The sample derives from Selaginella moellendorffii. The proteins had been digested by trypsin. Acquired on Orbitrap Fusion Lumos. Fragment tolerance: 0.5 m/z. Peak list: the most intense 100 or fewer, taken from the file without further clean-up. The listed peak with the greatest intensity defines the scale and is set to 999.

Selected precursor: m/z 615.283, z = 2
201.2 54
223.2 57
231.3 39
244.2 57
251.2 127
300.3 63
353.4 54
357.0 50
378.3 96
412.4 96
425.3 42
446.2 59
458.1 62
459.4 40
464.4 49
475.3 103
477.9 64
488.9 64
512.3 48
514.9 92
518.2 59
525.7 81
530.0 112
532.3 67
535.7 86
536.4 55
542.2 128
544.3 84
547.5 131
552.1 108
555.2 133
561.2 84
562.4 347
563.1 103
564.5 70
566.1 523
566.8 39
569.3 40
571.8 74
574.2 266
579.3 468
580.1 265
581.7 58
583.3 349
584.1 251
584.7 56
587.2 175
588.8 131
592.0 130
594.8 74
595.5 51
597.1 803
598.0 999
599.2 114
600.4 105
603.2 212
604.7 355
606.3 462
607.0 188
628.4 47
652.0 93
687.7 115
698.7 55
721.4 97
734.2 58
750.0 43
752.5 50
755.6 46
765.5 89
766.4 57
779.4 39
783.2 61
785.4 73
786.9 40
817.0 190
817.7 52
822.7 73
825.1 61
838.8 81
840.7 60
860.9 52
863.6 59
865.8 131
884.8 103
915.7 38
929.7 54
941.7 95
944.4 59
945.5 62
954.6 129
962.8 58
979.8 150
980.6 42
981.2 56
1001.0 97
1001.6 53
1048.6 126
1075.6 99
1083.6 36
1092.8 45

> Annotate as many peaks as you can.
604.7 y5, 979.8 y8 +NM(ox)N, 1092.8 y9 +L, 755.6 b6, 954.6 b8 +QA, 1083.6 b9 +E, 962.8 y8-NH3, 865.8 y7 or b7-H2O, 606.3 prec-H2O^2

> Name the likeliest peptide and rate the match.
HLNM(ox)NEQAEK
Certainty: confident, 99%

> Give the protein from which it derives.
Isopropylmalate dehydrogenase-like domain-containing protein (SELMODRAFT_160113, D8T1A5), residues 323 to 332; number of other genes with the same peptide: 1.

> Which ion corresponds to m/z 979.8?
m/z 979.8: y8, the last 8 residues (NMNEQAEK), charge 1+.

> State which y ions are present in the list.
y5, y8 and y9.

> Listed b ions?
b6, b8 and b9.